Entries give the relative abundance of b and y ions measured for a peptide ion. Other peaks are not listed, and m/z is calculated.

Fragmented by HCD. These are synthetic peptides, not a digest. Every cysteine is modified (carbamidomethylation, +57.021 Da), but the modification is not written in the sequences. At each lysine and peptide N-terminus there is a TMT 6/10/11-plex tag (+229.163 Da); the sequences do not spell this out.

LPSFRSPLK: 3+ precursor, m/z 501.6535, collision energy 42
- 293.710 | 17 (y3++)
- 337.226 | 2 (y4++)
- 343.254 | 100 (b1+)
- 376.276 | 70 (y1+)
- 415.276 | 3 (y5++)
- 415.758 | 31 (b5++)
- 440.307 | 4 (b2+)
- 459.274 | 5 (b6++)
- 488.811 | 3 (y6++)
- 489.360 | 31 (y2+)
- 527.339 | 35 (b3+)
- 532.327 | 3 (y7++)
- 564.342 | 3 (b8++)
- 580.853 | 49 (y8++)
- 586.413 | 47 (y3+)
- 674.407 | 39 (b4+)
- 1160.699 | 3 (y8+)

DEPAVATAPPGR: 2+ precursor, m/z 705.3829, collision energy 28
- 175.119 | 16 (y1+)
- 329.193 | 3 (y3+)
- 345.197 | 43 (b1+)
- 426.246 | 40 (y4+)
- 474.240 | 100 (b2+)
- 497.283 | 11 (y5+)
- 571.292 | 3 (b3+)
- 598.331 | 8 (y6+)
- 642.330 | 11 (b4+)
- 669.368 | 18 (y7+)
- 741.398 | 22 (b5+)
- 768.436 | 5 (y8+)
- 812.435 | 11 (b6+)
- 839.473 | 4 (y9+)
- 913.483 | 10 (b7+)
- 936.526 | 77 (y10+)
- 984.520 | 36 (b8+)
- 1065.569 | 16 (y11+)
- 1235.647 | 3 (b11+)

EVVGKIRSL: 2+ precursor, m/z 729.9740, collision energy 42
- 359.213 | 100 (b1+)
- 375.235 | 11 (y3+)
- 451.803 | 3 (y6++)
- 458.281 | 50 (b2+)
- 486.318 | 13 (b5++)
- 488.319 | 9 (y4+)
- 501.337 | 4 (y7++)
- 542.860 | 8 (b6++)
- 550.871 | 14 (y8++)
- 557.350 | 25 (b3+)
- 614.371 | 8 (b4+)
- 620.911 | 16 (b7++)
- 664.427 | 8 (b8++)
- 845.577 | 4 (y5+)
- 902.598 | 21 (y6+)
- 971.629 | 3 (b5+)
- 1001.667 | 22 (y7+)
- 1084.713 | 8 (b6+)
- 1100.735 | 30 (y8+)
- 1240.814 | 1 (b7+)

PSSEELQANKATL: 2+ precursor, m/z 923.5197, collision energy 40
- 327.223 | 4 (b1+)
- 414.255 | 37 (b2+)
- 501.287 | 29 (b3+)
- 630.330 | 53 (b4+)
- 661.445 | 25 (y4+)
- 759.372 | 100 (b5+)
- 771.930 | 20 (b10++)
- 775.488 | 22 (y5+)
- 807.449 | 9 (b11++)
- 846.525 | 23 (y6+)
- 872.456 | 44 (b6+)
- 974.583 | 10 (y7+)
- 1000.515 | 44 (b7+)
- 1071.552 | 16 (b8+)
- 1087.667 | 7 (y8+)
- 1185.595 | 15 (b9+)
- 1216.710 | 3 (y9+)
- 1345.752 | 3 (y10+)

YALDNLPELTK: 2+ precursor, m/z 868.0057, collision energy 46
- 376.276 | 35 (y1+)
- 393.234 | 100 (b1+)
- 464.271 | 76 (b2+)
- 477.323 | 26 (y2+)
- 577.355 | 21 (b3+)
- 590.407 | 15 (y3+)
- 692.382 | 90 (b4+)
- 719.450 | 4 (y4+)
- 806.425 | 38 (b5+)
- 816.503 | 17 (y5+)
- 919.509 | 4 (b6+)
- 929.587 | 1 (y6+)

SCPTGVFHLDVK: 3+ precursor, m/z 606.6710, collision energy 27
- 317.202 | 2 (b1+)
- 376.276 | 22 (y1+)
- 420.761 | 48 (y5++)
- 475.344 | 29 (y2+)
- 477.233 | 4 (b2+)
- 494.295 | 21 (y6++)
- 543.829 | 2 (y7++)
- 558.279 | 100 (b8++)
- 572.340 | 3 (y8++)
- 590.371 | 80 (y3+)
- 614.821 | 42 (b9++)
- 671.390 | 3 (y10++)
- 672.334 | 31 (b10++)
- 675.333 | 2 (b4+)
- 703.455 | 53 (y4+)
- 721.869 | 10 (b11++)
- 732.355 | 11 (b5+)
- 831.423 | 29 (b6+)
- 840.514 | 11 (y5+)
- 978.492 | 30 (b7+)
- 987.582 | 3 (y6+)

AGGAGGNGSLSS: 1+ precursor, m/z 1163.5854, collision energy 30
- 301.207 | 33 (b1+)
- 358.229 | 15 (b2+)
- 415.250 | 45 (b3+)
- 486.287 | 25 (b4+)
- 543.309 | 12 (b5+)
- 600.330 | 75 (b6+)
- 714.373 | 46 (b7+)
- 771.395 | 46 (b8+)
- 858.427 | 100 (b9+)
- 863.385 | 13 (y11+)
- 971.511 | 86 (b10+)
- 1058.543 | 80 (b11+)

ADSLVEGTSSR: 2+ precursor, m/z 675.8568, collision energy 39
- 175.119 | 55 (y1+)
- 262.151 | 13 (y2+)
- 301.207 | 30 (b1+)
- 349.183 | 10 (y3+)
- 416.234 | 100 (b2+)
- 450.231 | 5 (y4+)
- 503.266 | 42 (b3+)
- 507.252 | 83 (y5+)
- 616.350 | 85 (b4+)
- 636.295 | 16 (y6+)
- 715.419 | 70 (b5+)
- 735.363 | 18 (y7+)
- 844.461 | 43 (b6+)
- 848.447 | 12 (y8+)
- 901.483 | 21 (b7+)
- 935.479 | 76 (y9+)
- 1002.531 | 9 (b8+)
- 1050.506 | 24 (y10+)
- 1089.562 | 5 (b9+)
- 1176.595 | 13 (b10+)

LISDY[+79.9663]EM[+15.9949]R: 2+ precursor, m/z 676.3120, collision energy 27
- 175.119 | 34 (y1+)
- 322.154 | 61 (y2+)
- 343.254 | 67 (b1+)
- 456.338 | 57 (b2+)
- 543.370 | 11 (b3+)
- 658.397 | 100 (b4+)
- 694.227 | 67 (y4+)
- 809.254 | 3 (y5+)
- 896.286 | 30 (y6+)
- 1009.370 | 22 (y7+)
- 1030.470 | 48 (b6+)
- 1177.505 | 14 (b7+)

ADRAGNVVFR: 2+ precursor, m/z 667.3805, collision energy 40
- 175.119 | 100 (y1+)
- 301.207 | 9 (b1+)
- 322.187 | 14 (y2+)
- 407.722 | 13 (b6++)
- 416.234 | 37 (b2+)
- 421.256 | 6 (y3+)
- 457.256 | 23 (b7++)
- 459.767 | 45 (y8++)
- 506.790 | 28 (b8++)
- 517.281 | 4 (y9++)
- 520.324 | 5 (y4+)
- 572.335 | 7 (b3+)
- 580.325 | 20 (b9++)
- 634.367 | 2 (y5+)
- 691.389 | 11 (y6+)
- 700.394 | 4 (b5+)
- 762.426 | 28 (y7+)
- 814.437 | 10 (b6+)
- 913.505 | 12 (b7+)
- 918.527 | 11 (y8+)
- 1012.574 | 12 (b8+)